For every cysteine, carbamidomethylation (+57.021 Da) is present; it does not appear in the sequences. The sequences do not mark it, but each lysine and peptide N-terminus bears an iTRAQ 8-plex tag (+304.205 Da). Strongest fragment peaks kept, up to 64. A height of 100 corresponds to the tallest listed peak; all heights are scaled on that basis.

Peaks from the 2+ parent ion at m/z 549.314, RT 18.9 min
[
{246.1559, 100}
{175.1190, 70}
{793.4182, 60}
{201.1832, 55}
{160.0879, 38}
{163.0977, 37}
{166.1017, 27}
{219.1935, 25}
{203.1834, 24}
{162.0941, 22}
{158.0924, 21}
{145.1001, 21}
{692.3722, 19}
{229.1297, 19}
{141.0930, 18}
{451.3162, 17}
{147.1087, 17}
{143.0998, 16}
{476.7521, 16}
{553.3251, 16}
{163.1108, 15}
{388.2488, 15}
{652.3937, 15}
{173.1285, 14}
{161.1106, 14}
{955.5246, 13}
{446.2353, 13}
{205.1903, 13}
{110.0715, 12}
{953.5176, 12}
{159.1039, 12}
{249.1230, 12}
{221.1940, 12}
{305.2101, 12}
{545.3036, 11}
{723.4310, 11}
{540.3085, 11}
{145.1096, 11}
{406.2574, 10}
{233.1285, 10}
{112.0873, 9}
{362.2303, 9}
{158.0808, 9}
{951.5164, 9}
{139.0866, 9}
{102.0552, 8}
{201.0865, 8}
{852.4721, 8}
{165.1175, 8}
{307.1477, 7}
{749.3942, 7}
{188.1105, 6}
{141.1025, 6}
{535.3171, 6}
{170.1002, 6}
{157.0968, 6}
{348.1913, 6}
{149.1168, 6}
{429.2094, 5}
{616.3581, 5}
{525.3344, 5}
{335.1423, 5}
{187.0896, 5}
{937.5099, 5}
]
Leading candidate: TFVAEAR
Assignment confidence: 0.99
Elemental formula: C42[13C]7H80N13[15N]O14
Calculated mass: 1096.6184 Da
Explained intensity: 35%
Bonds covered: 6 of 6
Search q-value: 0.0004
Protein: Signal peptidase I (MAE_23650, B0JH35)
Residues: 42-48
Taxon: Microcystis aeruginosa
Measured neutral mass: 1096.613 Da
Annotation: 102.0552 = imm E, 112.0873 = imm R-NH3, 158.0924 = y1-NH3+, 175.1190 = y1+, 229.1297 = y2-NH3+, 246.1559 = y2+, 305.2101 = tag ion, 406.2574 = b1+, 429.2094 = y4-NH3+, 446.2353 = y4+, 525.3344 = a2+, 535.3171 = b2-H2O+, 540.3085 = precursor-H2O++, 545.3036 = y5+, 553.3251 = b2+, 652.3937 = b3+, 692.3722 = y6+, 723.4310 = b4+, 852.4721 = b5+

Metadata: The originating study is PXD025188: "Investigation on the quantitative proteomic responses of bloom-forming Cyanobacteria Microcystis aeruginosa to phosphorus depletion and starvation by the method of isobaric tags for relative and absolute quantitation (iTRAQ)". The sample comes from Microcystis aeruginosa. The sample: strain: FACHB-905; material: cells; medium: BG-11 with varied phosphorus; time: 7 days; mixed conditions: phosphorus 5.4 mg/L (2 replicates), 0.054 mg/L (3 replicates), 0 mg/L (3 replicates); fraction: SCX fraction 5. The protein sample was treated with trypsin for digestion. Fragmentation was carried out by HCD, with Q Exactive HF as the instrument.